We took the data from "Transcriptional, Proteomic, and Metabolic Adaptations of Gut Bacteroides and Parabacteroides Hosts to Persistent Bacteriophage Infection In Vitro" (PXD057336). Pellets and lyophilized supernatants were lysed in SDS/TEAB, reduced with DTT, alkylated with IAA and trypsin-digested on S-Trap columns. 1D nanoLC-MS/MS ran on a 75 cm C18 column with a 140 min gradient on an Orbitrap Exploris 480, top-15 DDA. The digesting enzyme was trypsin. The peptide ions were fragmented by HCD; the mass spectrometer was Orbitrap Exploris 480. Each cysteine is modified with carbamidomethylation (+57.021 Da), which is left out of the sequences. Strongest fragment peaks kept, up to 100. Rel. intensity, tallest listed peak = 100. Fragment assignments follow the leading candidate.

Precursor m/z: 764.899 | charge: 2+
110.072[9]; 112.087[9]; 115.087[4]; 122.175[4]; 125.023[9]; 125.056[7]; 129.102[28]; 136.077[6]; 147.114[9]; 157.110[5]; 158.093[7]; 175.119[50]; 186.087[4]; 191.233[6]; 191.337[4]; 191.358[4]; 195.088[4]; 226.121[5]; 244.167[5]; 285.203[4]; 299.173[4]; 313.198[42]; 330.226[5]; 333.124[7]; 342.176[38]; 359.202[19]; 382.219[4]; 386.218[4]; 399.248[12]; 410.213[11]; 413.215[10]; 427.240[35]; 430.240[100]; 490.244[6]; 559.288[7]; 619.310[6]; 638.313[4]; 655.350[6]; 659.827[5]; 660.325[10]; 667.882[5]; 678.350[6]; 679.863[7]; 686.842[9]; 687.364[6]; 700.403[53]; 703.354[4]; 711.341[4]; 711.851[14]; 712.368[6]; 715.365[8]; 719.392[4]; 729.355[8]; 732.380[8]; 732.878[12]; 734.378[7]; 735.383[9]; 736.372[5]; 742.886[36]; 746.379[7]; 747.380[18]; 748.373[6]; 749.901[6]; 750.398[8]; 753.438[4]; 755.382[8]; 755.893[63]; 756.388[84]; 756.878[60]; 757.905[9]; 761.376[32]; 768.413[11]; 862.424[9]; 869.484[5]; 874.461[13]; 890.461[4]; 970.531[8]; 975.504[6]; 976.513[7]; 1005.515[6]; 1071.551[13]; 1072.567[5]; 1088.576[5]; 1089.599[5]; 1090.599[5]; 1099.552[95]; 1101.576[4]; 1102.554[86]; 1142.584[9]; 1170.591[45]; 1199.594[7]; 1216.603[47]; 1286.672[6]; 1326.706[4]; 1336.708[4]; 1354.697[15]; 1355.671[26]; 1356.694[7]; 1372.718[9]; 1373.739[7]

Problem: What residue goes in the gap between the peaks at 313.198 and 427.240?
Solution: The gap comes to 114.042. The residue that fits is asparagine (N), residue mass 114.043.

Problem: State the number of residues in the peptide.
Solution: Peptide length = 14 residues.

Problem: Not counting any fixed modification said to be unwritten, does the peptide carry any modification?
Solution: No modification to report.

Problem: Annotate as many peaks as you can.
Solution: 175.119 [y1 +R]; 359.202 [y3 +PS]; 430.240 [y4 +A]; 559.288 [y5 +E]; 660.325 [y6 +T]; 761.376 [y7 +T]; 874.461 [y8 +I]; 1005.515 [y9 +M]; 1102.554 [y10 +P]; 1216.603 [y11 +N]; 1372.718 [y12 +R]; 686.842 [y12++]; 715.365 [y13++ +G]; 313.198 [b3 +VGR]; 427.240 [b4 +N]; 768.413 [b7 +PMI]; 1099.552 [b10 +TTE]; 1170.591 [b11 +A]; 1354.697 [b13 +PS]; 157.110 [y1-H2O]; 158.093 [y1-NH3]; 342.176 [y3-NH3]; 413.215 [y4-NH3]; 1355.671 [y12-NH3]; 678.350 [y12-NH3++]; 410.213 [b4-NH3]; 638.313 [b6-NH3]; 750.398 [b7-H2O]; 129.102 [a2]; 285.203 [a3]; 399.248 [a4]; 755.893 [prec-H2O++]; 756.388 [prec-NH3++]; 112.087 [immonium R-NH3]

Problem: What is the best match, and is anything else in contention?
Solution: VGRNPMITTEAPSR
Match confidence: almost certain

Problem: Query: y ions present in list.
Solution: y1, y3, y4, y5, y6, y7, y8, y9, y10, y11, y12 and y13.

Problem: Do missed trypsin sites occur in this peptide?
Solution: 1, after R3.

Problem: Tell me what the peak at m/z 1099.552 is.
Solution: The ion b10 gives the peak at m/z 1099.552; it corresponds to the first 10 residues (VGRNPMITTE), charge 1+.